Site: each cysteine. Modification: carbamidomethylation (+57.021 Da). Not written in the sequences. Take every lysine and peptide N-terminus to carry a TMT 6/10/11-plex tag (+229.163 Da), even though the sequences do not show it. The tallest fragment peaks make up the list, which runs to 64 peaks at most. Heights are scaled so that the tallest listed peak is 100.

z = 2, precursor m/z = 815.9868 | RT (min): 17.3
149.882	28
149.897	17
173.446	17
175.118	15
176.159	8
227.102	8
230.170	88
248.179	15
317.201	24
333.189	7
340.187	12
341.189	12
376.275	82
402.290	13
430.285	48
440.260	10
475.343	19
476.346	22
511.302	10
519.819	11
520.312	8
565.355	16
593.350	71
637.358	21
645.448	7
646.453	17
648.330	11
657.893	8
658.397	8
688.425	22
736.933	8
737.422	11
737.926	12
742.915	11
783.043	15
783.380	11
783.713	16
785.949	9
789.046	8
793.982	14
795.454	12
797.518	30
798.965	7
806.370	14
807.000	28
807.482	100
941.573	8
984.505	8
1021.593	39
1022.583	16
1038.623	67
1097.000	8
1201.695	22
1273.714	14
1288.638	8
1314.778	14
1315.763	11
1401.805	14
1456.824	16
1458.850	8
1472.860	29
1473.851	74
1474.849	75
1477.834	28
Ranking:
- SLYPPRPTNK | secure
PTMs: only the fixed ones | Chemical formula: C69[13C]8H125N17[15N]2O19 | Theoretical neutral mass: 1629.9608 Da | Precursor mass error: -1.1 ppm | Intensity explained: 47% | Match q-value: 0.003 | Residues whose order the peaks leave open: P5-R6, P7-N9
Annotation:
149.882	28 <none>
149.897	17 <none>
173.446	17 <none>
175.118	15 <none>
176.159	8 <none>
227.102	8 <none>
230.170	88 <intact tag>
248.179	15 <none>
317.201	24 <b1>
333.189	7 <none>
340.187	12 <none>
341.189	12 <none>
376.275	82 <y1>
402.290	13 <a2>
430.285	48 <b2>
440.260	10 <none>
475.343	19 <none>
476.346	22 <none>
511.302	10 <y7-NH3 2+>
519.819	11 <y7 2+>
520.312	8 <none>
565.355	16 <a3>
593.350	71 <b3>
637.358	21 <none>
645.448	7 <none>
646.453	17 <none>
648.330	11 <none>
657.893	8 <y9 2+>
658.397	8 <y9 2+ M+1>
688.425	22 <y4>
736.933	8 <none>
737.422	11 <none>
737.926	12 <none>
742.915	11 <none>
783.043	15 <none>
783.380	11 <none>
783.713	16 <none>
785.949	9 <none>
789.046	8 <none>
793.982	14 <none>
795.454	12 <none>
797.518	30 <none>
798.965	7 <none>
806.370	14 <none>
807.000	28 <none>
807.482	100 <prec-NH3 2+>
941.573	8 <y6>
984.505	8 <none>
1021.593	39 <y7-NH3>
1022.583	16 <b7-H2O>
1038.623	67 <y7>
1097.000	8 <none>
1201.695	22 <y8>
1273.714	14 <none>
1288.638	8 <none>
1314.778	14 <y9>
1315.763	11 <none>
1401.805	14 <none>
1456.824	16 <none>
1458.850	8 <none>
1472.860	29 <none>
1473.851	74 <none>
1474.849	75 <none>
1477.834	28 <none>

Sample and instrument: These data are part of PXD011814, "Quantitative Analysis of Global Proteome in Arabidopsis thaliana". Taxonomy: Arabidopsis thaliana. Sample details: material: seedling. Digest: trypsin. MS2 spectra: HCD, acquired on Q Exactive.